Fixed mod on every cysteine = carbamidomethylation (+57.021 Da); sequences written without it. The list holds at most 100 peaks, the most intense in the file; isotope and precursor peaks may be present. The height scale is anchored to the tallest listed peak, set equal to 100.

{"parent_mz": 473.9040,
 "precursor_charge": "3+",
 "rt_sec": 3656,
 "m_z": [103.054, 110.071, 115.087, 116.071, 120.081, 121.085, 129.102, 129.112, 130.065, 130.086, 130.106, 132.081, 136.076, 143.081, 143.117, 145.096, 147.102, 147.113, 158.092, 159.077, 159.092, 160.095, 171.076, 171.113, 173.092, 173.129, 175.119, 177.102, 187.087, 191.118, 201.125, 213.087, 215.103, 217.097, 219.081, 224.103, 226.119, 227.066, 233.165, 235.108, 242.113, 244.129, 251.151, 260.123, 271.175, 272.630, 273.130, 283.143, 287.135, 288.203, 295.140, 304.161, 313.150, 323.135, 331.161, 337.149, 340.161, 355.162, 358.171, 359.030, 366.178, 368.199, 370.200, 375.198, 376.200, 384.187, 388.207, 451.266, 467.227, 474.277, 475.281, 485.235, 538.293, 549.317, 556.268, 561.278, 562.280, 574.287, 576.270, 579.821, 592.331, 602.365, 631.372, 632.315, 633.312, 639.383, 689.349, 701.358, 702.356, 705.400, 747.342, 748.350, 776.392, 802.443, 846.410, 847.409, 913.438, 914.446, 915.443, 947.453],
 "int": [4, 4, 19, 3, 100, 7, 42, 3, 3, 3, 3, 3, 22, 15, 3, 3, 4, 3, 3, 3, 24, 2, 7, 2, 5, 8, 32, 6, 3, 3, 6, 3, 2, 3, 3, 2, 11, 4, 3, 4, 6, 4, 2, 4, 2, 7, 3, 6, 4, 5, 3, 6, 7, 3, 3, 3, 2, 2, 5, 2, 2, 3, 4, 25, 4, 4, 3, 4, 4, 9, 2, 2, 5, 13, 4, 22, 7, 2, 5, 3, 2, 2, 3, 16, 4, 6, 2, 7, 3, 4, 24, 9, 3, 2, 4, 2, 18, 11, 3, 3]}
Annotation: y1 at 175.119; y2 at 304.161; y3 at 375.198; y4 at 561.278; y5 at 632.315; y6 at 747.342; y7 at 846.410; y8 at 947.453; b2 at 143.081; b4 at 331.161; b7 at 574.287; y1-NH3 at 158.092; y2-NH3 at 287.135; y3-NH3 at 358.171; y4-NH3(2+) at 272.630; b4-H2O at 313.150; b5-H2O at 384.187; b7-H2O at 556.268; a2 at 115.087; int. TAA-H2O at 226.119; int. AST-H2O at 242.113; int. TAA at 244.129; int. AST at 260.123; immonium R at 129.112; immonium W at 159.092; immonium W 13C at 160.095; y4-NH3(2+) 13C at 273.130; y3 13C at 376.200; y4 13C at 562.280; y5 13C at 633.312; y6 13C at 748.350; y7 13C at 847.409
What it could be: {"AASTAATVDAWAER": "probable"}
Formula: C60H94N18O22 | Calculated monoisotopic mass: 1418.6790 Da | Precursor error: +7.9 ppm | Share of listed intensity explained: 40% | Protein match: Flagellar radial spoke protein 3 (RSP3, P12759) | Residues: 322-335 | Protein's organism: Chlamydomonas reinhardtii | Observed mass: 1418.690 Da | Stretches of unproven order: S3-T4

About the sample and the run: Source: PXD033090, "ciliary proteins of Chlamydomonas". Organism of origin: Chlamydomonas reinhardtii. Conditions of this sample: strain: 21gr (CC-1690, mt+); genotype: wild type; material: cilia. The digestion used trypsin. Fragmentation was carried out by HCD, with Q Exactive HF as the instrument.